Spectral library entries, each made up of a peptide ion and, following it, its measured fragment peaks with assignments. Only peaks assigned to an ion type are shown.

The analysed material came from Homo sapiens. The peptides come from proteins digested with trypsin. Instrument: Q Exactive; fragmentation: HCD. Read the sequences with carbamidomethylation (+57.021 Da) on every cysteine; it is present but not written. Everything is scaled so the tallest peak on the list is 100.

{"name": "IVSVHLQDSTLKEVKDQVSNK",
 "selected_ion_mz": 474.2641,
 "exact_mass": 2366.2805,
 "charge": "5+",
 "ions": {"110.072": [31, "Imm-H"], "129.102": [100, "y1-18"], "130.087": [15, "y1-17"], "147.113": [19, "y1"], "159.113": [33, "int(VS-28)"], "185.165": [55, "a2"], "187.109": [11, "int(VS)"], "213.160": [12, "b2"], "223.156": [7, "int(HL-28)"], "237.134": [7, "int(VH)"], "244.092": [7, "int(QD)"], "251.150": [13, "int(HL)"], "261.157": [8, "y2"], "306.155": [10, "int(SVH-18)"], "324.166": [21, "int(SVH)"], "348.187": [21, "y3"], "437.250": [7, "int(SVHL)"], "447.255": [12, "y4"], "459.255": [7, "y8^2"], "492.608": [7, "y13^3"], "494.236": [10, "int(HLQD)"], "514.773": [10, "y9-18^2"], "558.287": [8, "y5-17"], "575.311": [9, "y5"], "587.824": [17, "y10^2"], "611.329": [7, "y16^3"], "644.365": [9, "y11^2"], "657.015": [18, "y17^3"], "690.343": [20, "y6"], "719.051": [12, "y19^3"], "795.922": [13, "y14^2"], "851.433": [8, "y15-17^2"], "859.946": [8, "y15^2"], "916.491": [8, "y16^2"], "917.500": [14, "y8"], "1046.544": [9, "y9"]}}
Est. probability: 0.99

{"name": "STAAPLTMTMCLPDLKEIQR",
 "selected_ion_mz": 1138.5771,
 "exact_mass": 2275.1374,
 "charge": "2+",
 "ions": {"169.097": [6, "int(AP)"], "171.076": [17, "b2-18"], "175.119": [15, "y1"], "183.149": [14, "int(PL-28)"], "189.087": [7, "b2"], "211.144": [14, "int(PL)"], "242.113": [53, "b3-18"], "260.124": [39, "b3"], "294.181": [20, "int(PLT-18)"], "303.175": [9, "y2"], "312.191": [24, "int(PLT)"], "313.150": [6, "b4-18"], "331.162": [22, "b4"], "416.261": [14, "y3"], "428.215": [9, "b5"], "443.234": [7, "int(PLTM)"], "545.308": [15, "y4"], "624.328": [5, "b7-18"], "642.352": [6, "b7"], "673.403": [12, "y5"], "675.322": [5, "int(PLTMTM)"], "755.378": [6, "b8-18"], "786.485": [40, "y6"], "868.427": [8, "y14^2"], "964.494": [7, "y16-18^2"], "964.987": [10, "y16-17^2"], "973.500": [38, "y16^2"], "981.526": [5, "y8-17"], "998.563": [100, "y8"], "1009.025": [7, "y17^2"], "1111.649": [24, "y9"], "1271.679": [45, "y10"], "1402.718": [35, "y11"], "1503.768": [50, "y12"], "1634.809": [27, "y13"], "1735.852": [19, "y14"], "1848.935": [6, "y15"], "1946.001": [28, "y16"]}}
Est. probability: 0.99

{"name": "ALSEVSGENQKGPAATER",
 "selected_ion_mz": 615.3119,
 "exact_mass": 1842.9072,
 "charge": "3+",
 "ions": {"157.134": [100, "a2"], "175.119": [28, "y1"], "185.129": [36, "b2"], "476.248": [9, "y4"], "629.313": [16, "y12^2"], "644.337": [30, "b7"], "672.827": [55, "y13^2"], "701.356": [84, "y7"], "722.360": [41, "y14^2"], "786.887": [9, "y15^2"], "821.888": [9, "y16-17^2"], "829.450": [27, "y8"], "830.401": [50, "y16^2"], "957.519": [8, "y9"], "1071.540": [13, "y10"], "1257.607": [7, "y12"], "1344.642": [8, "y13"]}}
Est. probability: 0.99